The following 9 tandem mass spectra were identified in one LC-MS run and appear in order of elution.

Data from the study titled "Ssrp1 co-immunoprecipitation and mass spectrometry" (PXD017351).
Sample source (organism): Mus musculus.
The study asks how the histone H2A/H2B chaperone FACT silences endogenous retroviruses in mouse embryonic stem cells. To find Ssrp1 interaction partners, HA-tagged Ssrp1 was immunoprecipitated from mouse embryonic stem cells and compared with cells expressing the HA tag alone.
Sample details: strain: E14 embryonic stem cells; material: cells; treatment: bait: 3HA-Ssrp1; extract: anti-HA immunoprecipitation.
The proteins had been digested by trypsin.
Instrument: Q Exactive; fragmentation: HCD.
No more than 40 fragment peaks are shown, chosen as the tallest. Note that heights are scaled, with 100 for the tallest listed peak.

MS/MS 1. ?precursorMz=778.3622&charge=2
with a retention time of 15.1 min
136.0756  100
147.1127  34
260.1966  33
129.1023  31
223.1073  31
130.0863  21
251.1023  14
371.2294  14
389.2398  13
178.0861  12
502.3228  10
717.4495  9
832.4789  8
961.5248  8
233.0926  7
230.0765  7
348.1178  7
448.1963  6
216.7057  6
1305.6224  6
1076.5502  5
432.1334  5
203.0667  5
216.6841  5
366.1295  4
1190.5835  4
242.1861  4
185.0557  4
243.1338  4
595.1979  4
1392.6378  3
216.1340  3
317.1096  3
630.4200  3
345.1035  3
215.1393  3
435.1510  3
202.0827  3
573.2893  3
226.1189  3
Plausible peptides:
* YSDNDEDSKIELK (prob. 0.99)
Backbone bonds with an ion: 12 of 12 | Protein's organism: Mus musculus
Ion assignments: {"y1-H2O": 129.1023, "y1-NH3": 130.0863, "immonium Y": 136.0756, "y1": 147.1127, "internal SD-H2O": 185.0557, "internal DN-CO": 202.0827, "internal SD": 203.0667, "internal IE-CO": 215.1393, "internal SK": 216.1340, "a2": 223.1073, "internal DN": 230.0765, "b2-H2O": 233.0926, "y2-H2O": 242.1861, "internal IE": 243.1338, "b2": 251.1023, "y2": 260.1966, "internal SDN": 317.1096, "internal DND": 345.1035, "b3-H2O": 348.1178, "b3": 366.1295, "y3-H2O": 371.2294, "y3": 389.2398, "internal SDND": 432.1334, "y4": 502.3228, "b5": 595.1979, "y5": 630.4200, "y6": 717.4495, "y7": 832.4789, "y8": 961.5248, "y9": 1076.5502, "y10": 1190.5835, "y11": 1305.6224, "y12": 1392.6378}

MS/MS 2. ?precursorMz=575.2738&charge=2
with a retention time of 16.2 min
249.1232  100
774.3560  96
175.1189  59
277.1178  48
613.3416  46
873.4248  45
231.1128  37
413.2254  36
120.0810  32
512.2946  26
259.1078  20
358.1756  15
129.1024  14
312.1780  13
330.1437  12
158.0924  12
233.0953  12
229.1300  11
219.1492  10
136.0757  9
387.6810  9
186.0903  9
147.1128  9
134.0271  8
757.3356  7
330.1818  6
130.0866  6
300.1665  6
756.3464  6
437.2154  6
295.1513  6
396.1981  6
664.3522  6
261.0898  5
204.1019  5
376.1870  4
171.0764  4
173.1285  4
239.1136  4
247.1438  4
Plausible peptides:
* EFVC[+58.0055]TVTHR (prob. 0.90)
Protein's organism: Mus musculus
Ion assignments: {"immonium F": 120.0810, "y1-NH3": 158.0924, "y1": 175.1189, "internal FV-CO": 219.1492, "internal VC[+58.0055]-CO": 233.0953, "internal TH": 239.1136, "internal FV": 247.1438, "a2": 249.1232, "b2-H2O": 259.1078, "internal VC[+58.0055]": 261.0898, "b2": 277.1178, "y2-NH3": 295.1513, "y2": 312.1780, "b3-H2O": 358.1756, "b3": 376.1870, "y6²⁺": 387.6810, "y3-NH3": 396.1981, "y3": 413.2254, "y7²⁺": 437.2154, "y4": 512.2946, "y5": 613.3416, "y6-H2O": 756.3464, "y6-NH3": 757.3356, "y6": 774.3560, "y7": 873.4248}

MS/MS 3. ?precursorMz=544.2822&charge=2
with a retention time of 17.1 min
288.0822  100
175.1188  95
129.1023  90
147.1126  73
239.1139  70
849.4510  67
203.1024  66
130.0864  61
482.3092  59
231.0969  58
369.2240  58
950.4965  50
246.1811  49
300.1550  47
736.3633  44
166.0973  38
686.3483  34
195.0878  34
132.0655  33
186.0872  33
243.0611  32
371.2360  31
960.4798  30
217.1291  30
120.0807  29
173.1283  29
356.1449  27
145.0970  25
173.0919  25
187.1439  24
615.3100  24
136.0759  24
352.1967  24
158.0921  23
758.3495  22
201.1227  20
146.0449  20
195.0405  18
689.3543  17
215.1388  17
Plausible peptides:
* HTITVSC[+58.0055]LR (prob. 0.90)
Protein's organism: Mus musculus
Ion assignments: {"y1-NH3": 158.0921, "y1": 175.1188, "b2": 239.1139, "b3": 352.1967, "y6": 736.3633, "y7": 849.4510, "y8": 950.4965}

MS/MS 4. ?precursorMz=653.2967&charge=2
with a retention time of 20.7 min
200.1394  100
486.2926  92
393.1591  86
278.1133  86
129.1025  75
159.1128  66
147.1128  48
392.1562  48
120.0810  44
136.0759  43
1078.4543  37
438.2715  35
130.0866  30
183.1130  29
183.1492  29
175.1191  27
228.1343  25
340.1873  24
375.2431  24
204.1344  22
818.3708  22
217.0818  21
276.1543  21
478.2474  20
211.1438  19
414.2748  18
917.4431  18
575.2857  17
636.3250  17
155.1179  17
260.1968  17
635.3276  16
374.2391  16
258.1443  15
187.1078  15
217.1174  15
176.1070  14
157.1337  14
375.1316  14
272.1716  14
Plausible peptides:
* NLC[+58.0055]VNEC[+58.0055]GPLK (prob. 0.90)
Protein's organism: Mus musculus
Ion assignments: {"y1-H2O": 129.1025, "y1-NH3": 130.0866, "y1": 147.1128, "a2": 200.1394, "b2": 228.1343, "y2": 260.1968, "internal C[+58.0055]VN": 375.1316, "y4": 414.2748, "y5": 575.2857, "y7": 818.3708, "y8": 917.4431, "y9": 1078.4543}

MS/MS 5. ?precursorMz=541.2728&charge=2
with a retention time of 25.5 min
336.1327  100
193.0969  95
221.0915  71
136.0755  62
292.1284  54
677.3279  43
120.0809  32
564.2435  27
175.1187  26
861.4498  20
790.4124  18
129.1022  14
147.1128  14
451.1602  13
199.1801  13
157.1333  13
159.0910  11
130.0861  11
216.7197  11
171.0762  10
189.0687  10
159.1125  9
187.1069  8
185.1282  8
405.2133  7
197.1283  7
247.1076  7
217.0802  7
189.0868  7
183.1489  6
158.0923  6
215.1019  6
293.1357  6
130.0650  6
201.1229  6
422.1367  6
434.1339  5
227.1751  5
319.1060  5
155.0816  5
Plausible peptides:
* GYALLIDC[+58.0055]R (prob. 0.90)
Protein's organism: Mus musculus
Ion assignments: {"immonium Y": 136.0755, "internal AL-CO": 157.1333, "y1-NH3": 158.0923, "y1": 175.1187, "internal AL": 185.1282, "a2": 193.0969, "internal LL-CO": 199.1801, "b2": 221.0915, "internal LL": 227.1751, "b3": 292.1284, "y2-NH3": 319.1060, "y2": 336.1327, "b4": 405.2133, "y3-NH3": 434.1339, "y3": 451.1602, "y4": 564.2435, "y5": 677.3279, "y6": 790.4124, "y7": 861.4498}

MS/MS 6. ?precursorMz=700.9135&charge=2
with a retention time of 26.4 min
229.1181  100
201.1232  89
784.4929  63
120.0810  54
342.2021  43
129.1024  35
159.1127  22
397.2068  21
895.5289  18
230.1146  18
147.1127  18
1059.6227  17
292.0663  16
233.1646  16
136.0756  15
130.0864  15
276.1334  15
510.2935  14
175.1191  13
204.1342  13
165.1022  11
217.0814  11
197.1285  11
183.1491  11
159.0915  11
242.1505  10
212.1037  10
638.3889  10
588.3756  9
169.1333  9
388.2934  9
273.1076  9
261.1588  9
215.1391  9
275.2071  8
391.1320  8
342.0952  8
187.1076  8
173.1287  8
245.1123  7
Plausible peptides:
* DLLFQPVAELKK (prob. 0.99)
Backbone bonds with an ion: 7 of 11 | Protein's organism: Mus musculus
Ion assignments: {"immonium F": 120.0810, "y1-H2O": 129.1024, "y1-NH3": 130.0864, "y1": 147.1127, "internal PV-CO": 169.1333, "internal PV": 197.1285, "a2": 201.1232, "b2": 229.1181, "internal LF-CO": 233.1646, "internal LF": 261.1588, "y2": 275.2071, "internal FQ": 276.1334, "b3": 342.2021, "y3": 388.2934, "internal PVAE": 397.2068, "internal PVAEL": 510.2935, "y5": 588.3756, "internal PVAELK": 638.3889, "y7": 784.4929, "y8-NH3": 895.5289, "y9": 1059.6227}

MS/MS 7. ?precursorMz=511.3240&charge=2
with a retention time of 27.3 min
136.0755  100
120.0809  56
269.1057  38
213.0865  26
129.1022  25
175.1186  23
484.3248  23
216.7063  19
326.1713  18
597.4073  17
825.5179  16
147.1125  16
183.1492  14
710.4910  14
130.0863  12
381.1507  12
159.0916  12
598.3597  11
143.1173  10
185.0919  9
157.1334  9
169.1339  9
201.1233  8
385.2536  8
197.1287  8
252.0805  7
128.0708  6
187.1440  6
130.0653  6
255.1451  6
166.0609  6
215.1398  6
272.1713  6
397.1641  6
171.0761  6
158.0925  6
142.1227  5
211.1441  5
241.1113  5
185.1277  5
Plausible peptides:
* VPDLIVLPR (prob. 0.99)
Backbone bonds with an ion: 7 of 8 | Protein's organism: Mus musculus
Ion assignments: {"y1-NH3": 158.0925, "a2": 169.1339, "y1": 175.1186, "b2": 197.1287, "y2-NH3": 255.1451, "y2": 272.1713, "internal PDL": 326.1713, "y3": 385.2536, "y4": 484.3248, "y5": 597.4073, "y6": 710.4910, "y7": 825.5179}

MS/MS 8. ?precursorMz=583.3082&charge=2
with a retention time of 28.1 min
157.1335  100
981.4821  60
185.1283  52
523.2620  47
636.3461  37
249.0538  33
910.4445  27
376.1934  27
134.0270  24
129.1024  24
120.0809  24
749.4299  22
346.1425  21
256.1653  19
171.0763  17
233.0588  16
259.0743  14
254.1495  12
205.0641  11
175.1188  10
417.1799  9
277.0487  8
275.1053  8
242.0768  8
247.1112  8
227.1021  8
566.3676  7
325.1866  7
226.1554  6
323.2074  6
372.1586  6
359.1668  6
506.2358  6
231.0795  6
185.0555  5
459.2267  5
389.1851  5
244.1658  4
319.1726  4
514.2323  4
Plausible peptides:
* AIAC[+58.0055]LLFGGSR (prob. 0.90)
Protein's organism: Mus musculus
Ion assignments: {"immonium F": 120.0809, "a2": 157.1335, "y1": 175.1188, "b2": 185.1283, "internal AC[+58.0055]-CO": 205.0641, "internal AC[+58.0055]": 233.0588, "internal C[+58.0055]L-CO": 247.1112, "b3": 256.1653, "internal C[+58.0055]L": 275.1053, "y3": 319.1726, "internal IAC[+58.0055]": 346.1425, "y4-NH3": 359.1668, "y4": 376.1934, "a4": 389.1851, "b4": 417.1799, "internal IAC[+58.0055]L": 459.2267, "y5-NH3": 506.2358, "y5": 523.2620, "y6": 636.3461, "y7": 749.4299, "y8": 910.4445, "y9": 981.4821}

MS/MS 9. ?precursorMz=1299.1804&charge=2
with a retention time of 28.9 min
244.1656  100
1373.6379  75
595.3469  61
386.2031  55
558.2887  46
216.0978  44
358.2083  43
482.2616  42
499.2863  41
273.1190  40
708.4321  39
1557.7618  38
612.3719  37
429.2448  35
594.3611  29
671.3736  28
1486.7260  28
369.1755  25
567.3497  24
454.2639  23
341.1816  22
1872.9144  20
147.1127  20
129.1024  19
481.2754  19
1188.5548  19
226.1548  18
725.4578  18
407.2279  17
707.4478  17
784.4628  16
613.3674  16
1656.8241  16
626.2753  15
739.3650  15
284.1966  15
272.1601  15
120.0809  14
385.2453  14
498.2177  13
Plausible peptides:
* NTGLLLLSEVALGQC[+58.0055]NELLEANPK (prob. 0.90)
Protein's organism: Mus musculus
Ion assignments: {"y1-H2O": 129.1024, "y1": 147.1127, "b2": 216.0978, "y2-H2O": 226.1548, "y2": 244.1656, "internal TGL": 272.1601, "b3": 273.1190, "internal GLL": 284.1966, "y3-NH3": 341.1816, "y3": 358.2083, "b4-NH3": 369.1755, "internal TGLL": 385.2453, "b4": 386.2031, "y4": 429.2448, "b5-H2O": 481.2754, "b5-NH3": 482.2616, "b5": 499.2863, "y5": 558.2887, "b6-H2O": 594.3611, "b6-NH3": 595.3469, "b6": 612.3719, "y6": 671.3736, "b7-H2O": 707.4478, "b7-NH3": 708.4321, "b7": 725.4578, "y7": 784.4628, "y10": 1188.5548, "y12": 1373.6379, "y13": 1486.7260, "y14": 1557.7618, "y15": 1656.8241, "y17": 1872.9144}